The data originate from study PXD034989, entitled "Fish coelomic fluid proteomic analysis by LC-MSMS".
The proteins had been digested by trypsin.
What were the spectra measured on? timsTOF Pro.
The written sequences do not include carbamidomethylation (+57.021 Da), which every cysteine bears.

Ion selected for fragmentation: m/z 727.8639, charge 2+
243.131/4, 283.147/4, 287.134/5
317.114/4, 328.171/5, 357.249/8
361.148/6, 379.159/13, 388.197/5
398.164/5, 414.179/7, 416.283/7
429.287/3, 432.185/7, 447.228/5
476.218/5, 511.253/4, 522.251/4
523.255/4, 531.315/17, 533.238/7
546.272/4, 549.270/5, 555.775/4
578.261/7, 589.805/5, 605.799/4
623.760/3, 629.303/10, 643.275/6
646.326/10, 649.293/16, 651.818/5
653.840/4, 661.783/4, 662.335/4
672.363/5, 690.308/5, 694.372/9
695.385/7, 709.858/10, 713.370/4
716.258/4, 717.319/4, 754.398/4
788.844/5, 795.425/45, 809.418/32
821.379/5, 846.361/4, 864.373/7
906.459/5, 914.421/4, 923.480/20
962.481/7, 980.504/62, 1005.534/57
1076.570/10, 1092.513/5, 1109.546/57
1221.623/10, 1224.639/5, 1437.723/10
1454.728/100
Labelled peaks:
internal-GQT: 287.134
b3-H2O+: 328.171
y4+: 416.283
y5+: 531.315
y10-H2O++: 546.272
b6-NH3+: 643.275
y12-NH3++: 653.840
y12++: 662.335
y6+: 694.372
y7+: 795.425
y8-NH3+: 906.459
y8+: 923.480
y9-H2O+: 962.481
y9+: 980.504
y10-NH3+: 1092.513
y10+: 1109.546
Potential peptides: {"MTIEGQTYDGIVK": 0.99}
Explained intensity: 36%
Precursor neutral mass: 1453.713 Da
Residues whose order the peaks leave open: T2-I3, G10-K13